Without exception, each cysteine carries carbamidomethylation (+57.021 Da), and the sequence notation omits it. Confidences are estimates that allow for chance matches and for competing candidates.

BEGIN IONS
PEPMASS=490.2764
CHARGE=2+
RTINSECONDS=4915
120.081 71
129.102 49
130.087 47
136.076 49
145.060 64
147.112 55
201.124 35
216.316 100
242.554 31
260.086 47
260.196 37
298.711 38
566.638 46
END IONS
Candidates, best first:
1. SGDLYAILK (confidence 98%)
Bond coverage: 4 of 8; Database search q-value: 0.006; Protein: Curved DNA-binding protein (cbpA, B4ET68); Residues: 272-280; Species: Proteus mirabilis; Measured neutral mass: 978.538 Da; Order not fixed by the main ion series: S1-G2, L4-I7
Assignments: 129.102 is y1-18; 130.087 is y1-17; 136.076 is Imm-Y; 145.060 is b2; 147.112 is y1; 260.086 is b3; 260.196 is y2

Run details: The study covers Candida albicans and Proteus mirabilis HI4320. The enzyme used for digestion was trypsin. The peptides were measured on Q Exactive HF.